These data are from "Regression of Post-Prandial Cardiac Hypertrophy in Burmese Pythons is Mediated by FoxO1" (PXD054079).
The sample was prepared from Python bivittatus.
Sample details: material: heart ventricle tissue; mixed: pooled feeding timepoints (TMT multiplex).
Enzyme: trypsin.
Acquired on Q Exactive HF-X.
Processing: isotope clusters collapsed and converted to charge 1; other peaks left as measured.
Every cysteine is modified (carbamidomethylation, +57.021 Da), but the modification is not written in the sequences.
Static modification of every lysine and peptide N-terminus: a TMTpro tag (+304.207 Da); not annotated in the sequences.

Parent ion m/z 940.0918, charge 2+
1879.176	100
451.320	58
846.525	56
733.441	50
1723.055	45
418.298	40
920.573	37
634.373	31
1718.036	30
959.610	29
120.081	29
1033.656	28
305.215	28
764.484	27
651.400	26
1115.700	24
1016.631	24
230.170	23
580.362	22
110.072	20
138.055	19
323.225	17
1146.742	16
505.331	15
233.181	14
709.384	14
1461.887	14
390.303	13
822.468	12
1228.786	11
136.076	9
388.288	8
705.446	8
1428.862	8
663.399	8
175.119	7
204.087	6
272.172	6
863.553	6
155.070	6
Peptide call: ISEVIIGVIAEK (prob. 99%)
Modifications: only the fixed ones; Theoretical neutral mass: 1878.1687 Da; Mass error: +0.2 ppm; Share of listed intensity explained: 71%; Cleavages seen: 11 of 11; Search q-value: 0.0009; Protein's organism: Python bivittatus; Cleavage: one end was not made by the enzyme; Order not fixed by the main ion series: none
Fragment ions:
- whole tag, 305.215
- a1, 390.303
- b1, 418.298
- y1, 451.320
- b2, 505.331
- y2, 580.362
- b3, 634.373
- y3, 651.400
- a4, 705.446
- b4, 733.441
- y4, 764.484
- b5, 846.525
- y5, 863.553
- y6, 920.573
- b6, 959.610
- b7, 1016.631
- y7, 1033.656
- b8, 1115.700
- y8, 1146.742
- b9, 1228.786
- b11, 1428.862
- y11, 1461.887
- precursor, 1879.176